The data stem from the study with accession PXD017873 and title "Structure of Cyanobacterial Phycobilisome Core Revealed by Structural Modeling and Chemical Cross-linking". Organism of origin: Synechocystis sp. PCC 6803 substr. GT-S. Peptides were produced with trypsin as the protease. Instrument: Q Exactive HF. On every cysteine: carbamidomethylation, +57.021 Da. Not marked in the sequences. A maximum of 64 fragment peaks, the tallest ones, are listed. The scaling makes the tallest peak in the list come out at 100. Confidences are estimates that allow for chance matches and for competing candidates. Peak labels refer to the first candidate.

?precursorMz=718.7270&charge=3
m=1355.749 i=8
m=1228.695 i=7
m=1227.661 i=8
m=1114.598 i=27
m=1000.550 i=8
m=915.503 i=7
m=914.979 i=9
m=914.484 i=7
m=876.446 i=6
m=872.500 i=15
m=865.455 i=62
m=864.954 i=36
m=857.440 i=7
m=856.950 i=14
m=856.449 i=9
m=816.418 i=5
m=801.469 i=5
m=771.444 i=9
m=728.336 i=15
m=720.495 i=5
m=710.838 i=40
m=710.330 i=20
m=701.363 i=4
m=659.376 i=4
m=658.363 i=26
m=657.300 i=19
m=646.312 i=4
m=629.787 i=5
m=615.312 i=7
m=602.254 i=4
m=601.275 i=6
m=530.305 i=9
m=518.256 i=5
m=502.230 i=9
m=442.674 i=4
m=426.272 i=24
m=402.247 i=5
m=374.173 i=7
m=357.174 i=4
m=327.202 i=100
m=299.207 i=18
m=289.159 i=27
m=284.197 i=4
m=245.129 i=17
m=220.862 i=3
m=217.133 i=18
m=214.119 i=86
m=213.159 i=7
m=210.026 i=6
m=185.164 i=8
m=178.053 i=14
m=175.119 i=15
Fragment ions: b3 at 327.202 | b2 at 214.119 | y14^2+ isotope at 865.455 | y14^2+ at 864.954 | y9 at 1114.598 | y2 at 289.159 | y5 at 658.363 | b4 at 426.272 | a3 at 299.207 | int(PF-CO) at 217.133 | int(PF) at 245.129 | y7 at 872.500 | y1 at 175.119 | y14-NH3^2+ isotope at 856.950 | int(PFEQ) at 502.230 | y6 at 771.444 | y14-NH3^2+ at 856.449 | y4 at 530.305 | y15^2+ isotope at 914.979 | y8 at 1000.550 | y11 at 1355.749 | y10 at 1227.661 | int(VI-CO) at 185.164 | int(PFE) at 374.173 | int(PFEQL) at 615.312 | int(VI) at 213.159 | y15^2+ at 914.484 | y13^2+ at 816.418 | y3 at 402.247
Candidates: {"(+43.01)-AVIVPFEQLNQTLQQINR": "85%"}
PTMs: carbamylation on the N-terminus; Calculated monoisotopic mass: 2153.1593 Da; Mass error: -0.1 ppm; Bond coverage: 15 of 17; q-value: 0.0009; Protein's organism: Synechocystis sp.; Measured neutral mass: 2153.159 Da; Order not fixed by the main ion series: A1-V2, F6-E7